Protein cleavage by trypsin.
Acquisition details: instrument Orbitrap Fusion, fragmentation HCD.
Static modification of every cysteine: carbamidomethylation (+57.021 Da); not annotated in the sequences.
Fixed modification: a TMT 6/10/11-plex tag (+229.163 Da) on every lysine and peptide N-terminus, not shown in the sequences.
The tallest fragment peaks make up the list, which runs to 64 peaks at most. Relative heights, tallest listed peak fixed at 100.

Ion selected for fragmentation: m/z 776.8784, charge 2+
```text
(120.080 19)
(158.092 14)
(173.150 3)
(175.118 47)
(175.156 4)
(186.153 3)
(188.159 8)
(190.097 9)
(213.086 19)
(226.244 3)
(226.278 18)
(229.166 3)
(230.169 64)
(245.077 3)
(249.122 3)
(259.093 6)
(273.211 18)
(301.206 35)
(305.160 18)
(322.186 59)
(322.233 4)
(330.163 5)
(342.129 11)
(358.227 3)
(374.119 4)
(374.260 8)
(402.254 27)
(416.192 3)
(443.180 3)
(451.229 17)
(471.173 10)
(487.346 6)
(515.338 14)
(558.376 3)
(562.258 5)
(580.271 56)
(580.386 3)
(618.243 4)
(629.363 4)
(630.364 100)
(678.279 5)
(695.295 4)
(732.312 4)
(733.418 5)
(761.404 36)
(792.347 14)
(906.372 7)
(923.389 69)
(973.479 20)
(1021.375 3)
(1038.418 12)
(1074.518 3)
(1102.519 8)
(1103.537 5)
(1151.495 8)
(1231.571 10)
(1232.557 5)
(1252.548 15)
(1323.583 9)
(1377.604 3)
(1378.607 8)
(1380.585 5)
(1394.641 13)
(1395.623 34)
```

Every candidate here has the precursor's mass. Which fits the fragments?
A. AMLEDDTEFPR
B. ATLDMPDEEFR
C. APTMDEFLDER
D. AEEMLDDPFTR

Choice B (ATLDMPDEEFR). Totals of matched b and y ions: 3 for A, 18 for B, 3 for C and 4 for D.

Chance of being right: 0.99
Matched peaks:
175.12: y1 +R
322.19: y2 +F
451.23: y3 +E
580.27: y4 +E
695.30: y5 +D
792.35: y6 +P
923.39: y7 +M
1038.42: y8 +D
1151.50: y9 +L
1252.55: y10 +T
301.21: b1 +A
402.25: b2 +T
515.34: b3 +L
630.36: b4 +D
761.40: b5 +M
973.48: b7 +PD
1102.52: b8 +E
1231.57: b9 +E
158.09: y1-NH3
305.16: y2-NH3
562.26: y4-H2O
906.37: y7-NH3
273.21: a1
374.26: a2
487.35: a3
213.09: internal PD
245.08: internal DE
259.09: internal EE
330.16: internal TLD
342.13: internal PDE
374.12: internal DEE
471.17: internal PDEE
618.24: internal PDEEF
120.08: Imm-F
230.17: tag ion